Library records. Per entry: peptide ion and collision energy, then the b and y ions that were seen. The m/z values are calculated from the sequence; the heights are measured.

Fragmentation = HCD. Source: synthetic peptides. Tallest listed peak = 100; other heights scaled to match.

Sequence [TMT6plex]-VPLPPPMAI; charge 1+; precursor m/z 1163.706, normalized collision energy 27
329.239 11 <b1>
426.291 2 <b2>
431.232 3 <y4>
528.285 9 <y5>
539.375 50 <b3>
625.338 100 <y6>
636.428 7 <b4>
738.422 1 <y7>
835.475 15 <y8>
961.574 2 <b7>
1032.611 5 <b8>

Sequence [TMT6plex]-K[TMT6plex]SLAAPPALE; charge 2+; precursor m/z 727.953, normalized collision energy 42
148.060 7 <y1>
261.145 18 <y2>
332.182 3 <y3>
429.234 22 <y4>
465.313 100 <b5^2>
513.839 29 <b6^2>
526.287 34 <y5>
562.366 1 <b7^2>
587.428 22 <b1>
597.884 3 <b8^2>
674.460 24 <b2>
787.544 35 <b3>
858.581 51 <b4>
929.618 27 <b5>

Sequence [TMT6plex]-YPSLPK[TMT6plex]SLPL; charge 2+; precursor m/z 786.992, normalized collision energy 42
229.155 18 <y2>
342.239 1 <y3>
393.234 100 <b1>
429.271 45 <y4>
490.286 6 <b2>
542.352 49 <y8^2>
572.860 17 <b6^2>
577.318 30 <b3>
616.376 29 <b7^2>
672.918 7 <b8^2>
690.402 28 <b4>
786.529 29 <y5>
883.581 27 <y6>
996.665 3 <y7>
1083.698 2 <y8>
1144.713 2 <b6>
1180.750 12 <y9>

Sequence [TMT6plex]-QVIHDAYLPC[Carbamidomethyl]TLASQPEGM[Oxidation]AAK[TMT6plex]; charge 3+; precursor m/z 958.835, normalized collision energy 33
354.224 6 <b4^2>
358.229 8 <b1>
376.276 31 <y1>
411.737 44 <b5^2>
447.256 100 <b6^2>
447.313 21 <y2>
457.297 14 <b2>
474.755 46 <y7^2>
518.350 25 <y3>
528.787 92 <b7^2>
538.784 1 <y8^2>
570.381 25 <b3>
585.329 45 <b8^2>
633.856 5 <b9^2>
665.385 5 <y4>
707.440 11 <b4>
713.871 9 <b10^2>
722.407 16 <y5>
764.395 9 <b11^2>
820.937 6 <b12^2>
822.467 21 <b5>
851.449 5 <y6>
853.426 4 <y14^2>
856.456 8 <b13^2>
893.504 16 <b6>
899.972 3 <b14^2>
948.502 66 <y7>
1056.568 37 <b7>
1076.561 5 <y8>
1163.593 10 <y9>
1169.652 70 <b8>
1234.630 7 <y10>
1347.714 2 <y11>
1705.845 1 <y14>

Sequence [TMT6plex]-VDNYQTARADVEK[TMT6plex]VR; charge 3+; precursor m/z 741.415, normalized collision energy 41
175.119 97 <y1>
274.187 10 <y2>
316.226 5 <y3^2>
329.239 40 <b1>
380.748 4 <y4^2>
430.282 34 <y5^2>
444.266 100 <b2>
523.314 6 <y7^2>
558.308 60 <b3>
589.312 13 <b8^2>
624.830 2 <b9^2>
631.445 28 <y3>
636.883 8 <y9^2>
682.344 43 <b10^2>
687.407 4 <y10^2>
731.878 3 <b11^2>
760.488 10 <y4>
796.399 11 <b12^2>
849.430 24 <b5>
859.556 58 <y5>
889.989 37 <y13^2>
947.503 16 <y14^2>
950.478 8 <b6>
974.583 12 <y6>
975.028 4 <b13^2>
1021.515 6 <b7>
1024.562 28 <b14^2>
1045.620 18 <y7>

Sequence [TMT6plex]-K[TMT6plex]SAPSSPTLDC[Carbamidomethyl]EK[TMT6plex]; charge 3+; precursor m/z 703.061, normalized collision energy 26
333.178 8 <y3^2>
373.252 59 <b3^2>
376.276 33 <y1>
421.779 12 <b4^2>
465.295 22 <b5^2>
505.318 16 <y2>
508.811 100 <b6^2>
546.284 65 <y7^2>
589.800 12 <y8^2>
607.861 65 <b8^2>
664.403 55 <b9^2>
665.349 65 <y3>
681.842 31 <y10^2>
721.916 94 <b10^2>
745.497 24 <b3>
780.376 57 <y4>
801.932 18 <b11^2>
866.453 31 <b12^2>
893.460 29 <y5>
929.582 12 <b5>
994.508 12 <y6>
1016.614 29 <b6>
1091.560 47 <y7>
1362.677 22 <y10>

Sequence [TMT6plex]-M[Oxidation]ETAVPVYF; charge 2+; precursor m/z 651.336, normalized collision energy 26
166.086 4 <y1>
329.150 32 <y2>
525.271 24 <y4>
607.296 2 <b3>
678.333 20 <b4>
777.401 100 <b5>
874.454 2 <b6>
973.523 64 <b7>
1136.586 3 <b8>

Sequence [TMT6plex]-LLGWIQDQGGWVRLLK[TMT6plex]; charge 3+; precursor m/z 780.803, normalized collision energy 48
343.254 100 <b1>
376.276 54 <y1>
456.338 36 <b2>
489.360 27 <y2>
513.360 65 <b3>
579.371 2 <y8^2>
602.444 19 <y3>
643.401 15 <y9^2>
699.439 31 <b4>
758.545 1 <y4>
764.943 2 <y11^2>
812.523 10 <b5>
821.486 2 <y12^2>
857.613 2 <y5>
940.582 4 <b6>
999.578 2 <y15^2>
1055.609 5 <b7>
1157.736 4 <y8>
1285.794 6 <y9>
1297.710 1 <b10>
1400.821 2 <y10>
1528.880 3 <y11>

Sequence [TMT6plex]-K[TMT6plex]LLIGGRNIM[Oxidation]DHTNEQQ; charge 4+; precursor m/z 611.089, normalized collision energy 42
147.076 86 <y1>
275.135 3 <y2>
294.218 38 <b1^2>
350.760 55 <b2^2>
399.613 17 <b7^3>
407.302 97 <b3^2>
437.627 14 <b8^3>
463.844 34 <b4^2>
475.322 10 <b9^3>
492.355 7 <b5^2>
520.865 10 <b6^2>
524.334 7 <b10^3>
562.676 100 <b11^3>
598.916 10 <b7^2>
608.362 21 <b12^3>
655.937 7 <b8^2>
680.059 7 <b14^3>
700.512 3 <b2>
712.479 7 <b9^2>
813.596 3 <b3>
843.510 14 <b11^2>

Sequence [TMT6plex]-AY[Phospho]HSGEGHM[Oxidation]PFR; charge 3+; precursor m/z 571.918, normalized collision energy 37
175.119 70 <y1>
301.207 9 <b1>
341.152 86 <b3^2>
380.682 10 <y6^2>
384.668 39 <b4^2>
413.178 42 <b5^2>
419.240 100 <y3>
477.700 41 <b6^2>
506.210 45 <b7^2>
544.237 42 <b2>
566.276 40 <y4>
574.740 42 <b8^2>
681.296 41 <b3>
946.420 11 <y8>
954.392 15 <b6>
1011.413 19 <b7>
1033.452 11 <y9>

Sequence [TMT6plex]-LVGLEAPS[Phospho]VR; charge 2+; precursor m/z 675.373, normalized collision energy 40
175.119 74 <y1>
274.187 33 <y2>
343.254 100 <b1>
442.323 43 <b2>
499.344 37 <b3>
612.428 37 <b4>
741.471 86 <b5>
812.508 60 <b6>